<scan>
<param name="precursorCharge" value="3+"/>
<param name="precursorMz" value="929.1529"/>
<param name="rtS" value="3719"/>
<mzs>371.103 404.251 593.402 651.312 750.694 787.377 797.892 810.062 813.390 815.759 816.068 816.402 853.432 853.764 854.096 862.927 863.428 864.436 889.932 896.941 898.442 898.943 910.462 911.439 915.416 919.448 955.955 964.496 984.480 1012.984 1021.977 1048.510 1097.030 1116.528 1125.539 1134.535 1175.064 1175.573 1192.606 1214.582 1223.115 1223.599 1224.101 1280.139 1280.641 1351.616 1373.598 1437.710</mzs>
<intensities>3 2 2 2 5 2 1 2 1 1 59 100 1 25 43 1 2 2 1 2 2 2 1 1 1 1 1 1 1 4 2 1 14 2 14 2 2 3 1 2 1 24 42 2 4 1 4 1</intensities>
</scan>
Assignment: LILPVGPAGGNQ(deam)MLEQYDKLQDGSIK - 20%; or LILPVGPAGGN(deam)QMLEQYDKLQDGSIK - 20%; or LILPVGPAGGNQMLEQYDKLQ(deam)DGSIK - 20%; or LILPVGPAGGNQMLEQ(deam)YDKLQDGSIK - 20%; or anything else - 20%
Species: Homo sapiens
Assigned peaks under the best match:
- y4, 404.25
- b6, 593.40
- y23 3+, 816.07
- y23 3+ 13C, 816.40
- y24 3+, 853.76
- y24 3+ 13C, 854.10
- y15-H2O 2+, 889.93
- y15 2+, 898.94
- y16 2+, 955.96
- y17 2+, 984.48
- y18 2+, 1012.98
- y19 2+, 1048.51
- y20 2+, 1097.03
- y21-H2O 2+, 1116.53
- y21 2+, 1125.54
- y22 2+, 1175.06
- y22 2+ 13C, 1175.57
- y23-H2O 2+, 1214.58
- y23 2+, 1223.60
- y23 2+ 13C, 1224.10
- y24 2+, 1280.14
- y24 2+ 13C, 1280.64

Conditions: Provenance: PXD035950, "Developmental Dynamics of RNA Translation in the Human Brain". Taxonomy: Homo sapiens. Conditions of this sample: material: cerebral cortex; time: adult. The peptides result from digestion with trypsin. For these measurements the instrument was LTQ Orbitrap Velos and fragmentation was done by CID.